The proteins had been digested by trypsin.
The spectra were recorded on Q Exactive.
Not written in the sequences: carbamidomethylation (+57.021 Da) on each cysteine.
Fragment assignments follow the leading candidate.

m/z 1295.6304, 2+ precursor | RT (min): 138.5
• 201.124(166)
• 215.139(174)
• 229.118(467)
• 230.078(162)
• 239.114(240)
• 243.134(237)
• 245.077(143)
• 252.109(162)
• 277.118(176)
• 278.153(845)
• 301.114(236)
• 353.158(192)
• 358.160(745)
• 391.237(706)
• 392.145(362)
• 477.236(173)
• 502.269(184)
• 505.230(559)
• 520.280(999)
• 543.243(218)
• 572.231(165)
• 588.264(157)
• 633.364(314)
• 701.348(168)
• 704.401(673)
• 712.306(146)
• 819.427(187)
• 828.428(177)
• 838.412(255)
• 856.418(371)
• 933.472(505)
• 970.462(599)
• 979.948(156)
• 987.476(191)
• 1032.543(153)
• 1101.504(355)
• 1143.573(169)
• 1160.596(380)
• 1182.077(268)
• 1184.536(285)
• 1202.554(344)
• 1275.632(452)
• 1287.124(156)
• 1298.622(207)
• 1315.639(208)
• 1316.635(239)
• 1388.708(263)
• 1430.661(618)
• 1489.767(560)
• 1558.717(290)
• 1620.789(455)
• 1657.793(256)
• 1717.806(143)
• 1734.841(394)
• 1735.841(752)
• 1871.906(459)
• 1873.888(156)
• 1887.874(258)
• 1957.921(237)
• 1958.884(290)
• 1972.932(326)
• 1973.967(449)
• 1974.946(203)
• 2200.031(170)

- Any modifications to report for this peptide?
  Nope.

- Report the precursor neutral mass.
  2589.246 Da; that is (m/z − 1.00728) times 2.

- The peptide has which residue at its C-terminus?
  That is lysine (K).

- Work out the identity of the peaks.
  278.153  y2
391.237  y3
520.280  y4
633.364  y5
704.401  y6
819.427  y7
933.472  y8
1032.543  y9
1160.596  y10
1275.632  y11
1388.708  y12
1489.767  y13
1620.789  y14
1734.841  y15
1871.906  y16
1972.932  y17
229.118  b2
358.160  b3
505.230  b4
856.418  b7
970.462  b8
1101.504  b9
1202.554  b10
1315.639  b11
1430.661  b12
1558.717  b13
1657.793  b14
1957.921  b17
2200.031  b19
502.269  y4-H2O
1143.573  y10-NH3
1717.806  y15-NH3
701.348  b6-H2O
838.412  b7-H2O
1184.536  b10-H2O
1298.622  b11-NH3
201.124  a2
477.236  a4
828.428  a7
1287.124  parent-NH3++
215.139  internal IT
230.078  internal ND
239.114  internal TH
243.134  internal IE
245.077  internal DE
252.109  internal HN
277.118  internal EF
301.114  internal NDA
353.158  internal THN
392.145  internal DEF
1316.635  b11 isotope
1735.841  y15 isotope

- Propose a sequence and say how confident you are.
  LDEFITHNMTLDQVNDAIELMK
Estimated probability: 99%